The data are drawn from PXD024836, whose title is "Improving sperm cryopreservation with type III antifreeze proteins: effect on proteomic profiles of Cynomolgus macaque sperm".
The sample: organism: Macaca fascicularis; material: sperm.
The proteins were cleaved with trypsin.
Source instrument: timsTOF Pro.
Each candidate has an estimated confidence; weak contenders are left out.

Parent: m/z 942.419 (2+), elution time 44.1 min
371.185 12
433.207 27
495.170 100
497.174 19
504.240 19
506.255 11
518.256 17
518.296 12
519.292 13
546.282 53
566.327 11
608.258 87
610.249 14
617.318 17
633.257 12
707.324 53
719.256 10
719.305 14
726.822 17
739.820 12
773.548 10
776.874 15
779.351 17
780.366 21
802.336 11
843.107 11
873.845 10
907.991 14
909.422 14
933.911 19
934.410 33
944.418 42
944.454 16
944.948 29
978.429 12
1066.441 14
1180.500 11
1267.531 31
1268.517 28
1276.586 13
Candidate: AFVDLASNC[+57.0215]QAVIC[+57.0215]C[+57.0215]R (prob. 0.99)
Modifications: carbamidomethylation on C9, carbamidomethylation on C14 and carbamidomethylation on C15
Elemental formula: C77H126N24O25S3
Calculated monoisotopic mass: 1882.8488 Da
Bonds covered: 9 of 15
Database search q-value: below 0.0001
Stretches of unproven order: A1-D4, Q10-A11, C14-R16
Peaks accounted for:
433.207: b4
495.170: y3
518.296: a5
546.282: b5
608.258: y4
617.318: b6
707.324: y5
933.911: prec-NH3++
934.410: prec-NH3++ M+1
978.429: b9
1066.441: y8
1180.500: y9
1267.531: y10
1276.586: b12